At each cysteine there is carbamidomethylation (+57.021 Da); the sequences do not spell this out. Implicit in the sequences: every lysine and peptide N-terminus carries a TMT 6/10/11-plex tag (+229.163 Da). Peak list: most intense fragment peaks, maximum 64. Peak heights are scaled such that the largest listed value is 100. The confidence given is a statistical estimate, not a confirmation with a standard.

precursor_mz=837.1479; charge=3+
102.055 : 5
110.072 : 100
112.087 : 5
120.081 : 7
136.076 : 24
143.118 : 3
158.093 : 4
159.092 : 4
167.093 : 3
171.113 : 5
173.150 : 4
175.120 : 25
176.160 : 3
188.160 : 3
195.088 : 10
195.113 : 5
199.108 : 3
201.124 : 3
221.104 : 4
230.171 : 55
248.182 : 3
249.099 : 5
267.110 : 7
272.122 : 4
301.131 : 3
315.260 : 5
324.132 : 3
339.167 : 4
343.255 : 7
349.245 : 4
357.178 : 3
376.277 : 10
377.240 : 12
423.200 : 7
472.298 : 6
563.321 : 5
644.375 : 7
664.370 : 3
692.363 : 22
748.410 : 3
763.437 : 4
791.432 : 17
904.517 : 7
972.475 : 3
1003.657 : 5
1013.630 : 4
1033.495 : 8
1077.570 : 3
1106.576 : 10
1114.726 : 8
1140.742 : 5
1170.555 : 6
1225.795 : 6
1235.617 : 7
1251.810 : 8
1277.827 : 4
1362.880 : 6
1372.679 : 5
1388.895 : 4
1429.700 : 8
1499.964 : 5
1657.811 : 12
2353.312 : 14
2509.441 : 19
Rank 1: LEFESLEALKQQQMK
Chance of being right: 0.90
Lower-ranked matches: none close
Elemental formula: C104[13C]12H192N23[15N]3O32S; Error: -0.5 ppm; Source protein: Anoctamin-10 (ANO10, Q9NW15); Location: 627-641; Protein's organism: Homo sapiens; Neutral mass: 2508.422 Da; Residues whose order the peaks leave open: F3-E4, S5-E7, A8-Q11, Q12-M14
Fragment ions: 102.055 = E immonium; 120.081 = F immonium; 230.171 = intact tag; 315.260 = a1; 343.255 = b1; 376.277 = y1; 472.298 = b2; 748.410 = b4; 763.437 = y4; 1077.570 = b7; 2509.441 = p

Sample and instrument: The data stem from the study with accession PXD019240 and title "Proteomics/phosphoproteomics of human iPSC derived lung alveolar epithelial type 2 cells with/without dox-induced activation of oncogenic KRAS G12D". This one is from Homo sapiens. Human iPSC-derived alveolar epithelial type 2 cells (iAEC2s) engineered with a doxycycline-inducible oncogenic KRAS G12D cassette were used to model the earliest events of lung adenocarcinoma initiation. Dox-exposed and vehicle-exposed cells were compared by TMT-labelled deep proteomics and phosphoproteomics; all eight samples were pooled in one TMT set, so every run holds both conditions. Sample details: strain: iPSC line with NKX2-1 GFP and SFTPC tdTomato reporters; material: iPSC-derived alveolar epithelial type 2 cells; genotype: doxycycline-inducible KRAS G12D in AAVS1; extract: whole proteome; tmt mix: doxycycline vs vehicle. Proteolysis was carried out with trypsin. Instrument | Q Exactive HF-X. Peaks come from MaxQuant's processed lists, in which most multiply charged fragments are given as 1+.